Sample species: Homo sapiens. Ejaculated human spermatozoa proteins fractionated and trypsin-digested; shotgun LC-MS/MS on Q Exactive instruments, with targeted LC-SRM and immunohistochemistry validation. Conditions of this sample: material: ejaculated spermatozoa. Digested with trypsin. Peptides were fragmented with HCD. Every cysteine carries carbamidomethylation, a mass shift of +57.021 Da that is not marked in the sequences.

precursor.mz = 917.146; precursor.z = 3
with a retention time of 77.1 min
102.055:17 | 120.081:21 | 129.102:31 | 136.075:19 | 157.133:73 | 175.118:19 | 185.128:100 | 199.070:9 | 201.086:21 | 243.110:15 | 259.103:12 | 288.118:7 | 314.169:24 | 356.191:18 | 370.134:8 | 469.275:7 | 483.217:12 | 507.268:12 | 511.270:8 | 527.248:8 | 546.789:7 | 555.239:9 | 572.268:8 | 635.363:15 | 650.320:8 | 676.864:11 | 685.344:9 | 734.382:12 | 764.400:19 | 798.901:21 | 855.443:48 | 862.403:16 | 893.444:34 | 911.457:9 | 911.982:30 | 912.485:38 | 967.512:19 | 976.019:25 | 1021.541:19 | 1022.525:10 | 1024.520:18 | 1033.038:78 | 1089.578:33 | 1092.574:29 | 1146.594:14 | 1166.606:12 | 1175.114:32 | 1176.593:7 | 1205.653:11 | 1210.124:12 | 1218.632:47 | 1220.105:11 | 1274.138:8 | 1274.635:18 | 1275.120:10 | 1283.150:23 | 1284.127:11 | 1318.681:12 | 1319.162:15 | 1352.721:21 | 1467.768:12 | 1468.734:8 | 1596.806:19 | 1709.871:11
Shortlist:
- LAESGNLNQLIEDFLAKEEKNFAR (high)
Mods: none
Molecular formula: C121H193N33O40
Calculated mass: 2748.4083 Da
Intensity explained: 86%
Organism: Homo sapiens
Observed mass: 2748.416 Da
Explained peaks: {"y1": 175.12, "y4": 507.27, "y5": 635.36, "y6": 764.40, "y7": 893.44, "y8": 1021.54, "y8^2": 511.27, "y9": 1092.57, "y9^2": 546.79, "y10": 1205.65, "y11": 1352.72, "y11^2": 676.86, "y12": 1467.77, "y12^2": 734.38, "y13": 1596.81, "y13^2": 798.90, "y14": 1709.87, "y14^2": 855.44, "y15^2": 911.98, "y16^2": 976.02, "y17^2": 1033.04, "y18^2": 1089.58, "y19^2": 1146.59, "y20^2": 1175.11, "y21^2": 1218.63, "y22^2": 1283.15, "y23^2": 1318.68, "b2": 185.13, "b3": 314.17, "b6": 572.27, "b7": 685.34, "y16-NH3^2": 967.51, "y17-NH3^2": 1024.52, "y20-NH3^2": 1166.61, "y21-NH3^2": 1210.12, "y22-H2O^2": 1274.14, "y22-NH3^2": 1274.64, "b6-NH3": 555.24, "b10-H2O": 1022.53, "a2": 157.13, "precursor-NH3^3": 911.46, "AE internal": 201.09, "NQ internal": 243.11, "SGN internal": 259.10, "AES internal": 288.12, "LNQ internal": 356.19, "LNQL internal": 469.28, "imm E": 102.06, "imm F": 120.08, "y15^2 M+1": 912.49}